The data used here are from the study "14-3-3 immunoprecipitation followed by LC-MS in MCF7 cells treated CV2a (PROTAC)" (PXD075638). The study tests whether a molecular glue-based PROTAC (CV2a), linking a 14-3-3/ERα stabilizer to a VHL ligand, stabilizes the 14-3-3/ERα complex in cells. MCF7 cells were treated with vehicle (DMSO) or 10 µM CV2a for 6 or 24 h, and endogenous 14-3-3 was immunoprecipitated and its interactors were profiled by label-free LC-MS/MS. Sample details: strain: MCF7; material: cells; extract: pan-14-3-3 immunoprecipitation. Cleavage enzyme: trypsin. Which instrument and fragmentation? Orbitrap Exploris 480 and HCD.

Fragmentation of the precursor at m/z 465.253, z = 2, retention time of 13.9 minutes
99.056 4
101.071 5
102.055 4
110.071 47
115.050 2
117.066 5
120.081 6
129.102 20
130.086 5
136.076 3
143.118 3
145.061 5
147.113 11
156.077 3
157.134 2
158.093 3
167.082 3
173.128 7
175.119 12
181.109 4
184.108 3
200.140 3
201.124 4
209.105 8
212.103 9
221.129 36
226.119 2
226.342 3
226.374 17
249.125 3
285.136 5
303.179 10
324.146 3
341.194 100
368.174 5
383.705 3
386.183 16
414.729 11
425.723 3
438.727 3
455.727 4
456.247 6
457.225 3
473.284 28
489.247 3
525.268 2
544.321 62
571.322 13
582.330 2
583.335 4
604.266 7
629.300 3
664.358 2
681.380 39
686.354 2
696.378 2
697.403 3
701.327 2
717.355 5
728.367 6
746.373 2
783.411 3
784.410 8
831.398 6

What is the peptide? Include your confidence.
TFHAGQLR
ID confidence: near certain

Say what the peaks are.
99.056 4 ?
101.071 5 immonium Q
102.055 4 ?
110.071 47 immonium H
115.050 2 ?
117.066 5 ?
120.081 6 immonium F
129.102 20 ?
130.086 5 ?
136.076 3 ?
143.118 3 ?
145.061 5 ?
147.113 11 ?
156.077 3 ?
157.134 2 ?
158.093 3 y1-NH3
167.082 3 ?
173.128 7 ?
175.119 12 y1
181.109 4 int. HA-CO
184.108 3 ?
200.140 3 ?
201.124 4 ?
209.105 8 int. HA
212.103 9 ?
221.129 36 a2
226.119 2 ?
226.342 3 ?
226.374 17 ?
249.125 3 b2
285.136 5 int. FH
303.179 10 ?
324.146 3 ?
341.194 100 y6++
368.174 5 b3-H2O
383.705 3 ?
386.183 16 b3
414.729 11 y7++
425.723 3 ?
438.727 3 ?
455.727 4 ?
456.247 6 parent-H2O++
457.225 3 b4
473.284 28 y4
489.247 3 ?
525.268 2 ?
544.321 62 y5
571.322 13 ?
582.330 2 ?
583.335 4 ?
604.266 7 ?
629.300 3 ?
664.358 2 y6-NH3
681.380 39 y6
686.354 2 ?
696.378 2 ?
697.403 3 ?
701.327 2 ?
717.355 5 ?
728.367 6 ?
746.373 2 ?
783.411 3 ?
784.410 8 ?
831.398 6 ?

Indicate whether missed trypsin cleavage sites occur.
None.

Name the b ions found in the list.
b2, b3 and b4.